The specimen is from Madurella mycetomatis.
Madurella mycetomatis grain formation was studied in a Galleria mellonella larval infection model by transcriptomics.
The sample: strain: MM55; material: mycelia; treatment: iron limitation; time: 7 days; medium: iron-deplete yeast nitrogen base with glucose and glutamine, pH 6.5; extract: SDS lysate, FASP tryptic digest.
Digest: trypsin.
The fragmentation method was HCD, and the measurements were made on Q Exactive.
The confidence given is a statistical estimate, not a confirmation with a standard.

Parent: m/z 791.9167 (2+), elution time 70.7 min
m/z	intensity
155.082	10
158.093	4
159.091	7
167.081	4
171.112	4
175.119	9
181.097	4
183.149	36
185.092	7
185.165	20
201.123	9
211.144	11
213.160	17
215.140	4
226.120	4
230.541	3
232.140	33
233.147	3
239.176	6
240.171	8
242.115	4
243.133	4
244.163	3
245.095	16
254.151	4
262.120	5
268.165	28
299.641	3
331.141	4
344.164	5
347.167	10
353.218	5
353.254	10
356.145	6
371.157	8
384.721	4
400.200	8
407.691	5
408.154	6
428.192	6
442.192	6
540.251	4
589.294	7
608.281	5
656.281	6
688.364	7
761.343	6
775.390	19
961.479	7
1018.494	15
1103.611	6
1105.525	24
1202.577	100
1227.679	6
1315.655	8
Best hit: LGPLPSGWSVLEDGR (0.99)
Modified residues: none
Chemical formula: C71H111N19O22
Precursor error: +2.4 ppm
Matched intensity: 73%
Cleavages seen: 12 of 14
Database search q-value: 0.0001
From protein: Heterokaryon incompatibility protein 6, OR allele (MMYC01_208111, A0A175VW75)
Species: Madurella mycetomatis
Identified fragments:
155.082  int GP
158.093  y1-NH3
159.091  immonium W
167.081  int PS-H2O
171.112  b2
175.119  y1
183.149  int PL-CO
185.092  int PS
185.165  int VL-CO
211.144  int PL
213.160  int VL
215.140  int LE-CO
232.140  y2
240.171  a3
242.115  int PSG
243.133  int LE
268.165  b3
331.141  int SGW
347.167  y3
428.192  int PSGW
589.294  y5
688.364  y6
775.390  y7
961.479  y8
1018.494  y9
1105.525  y10
1202.577  y11
1315.655  y12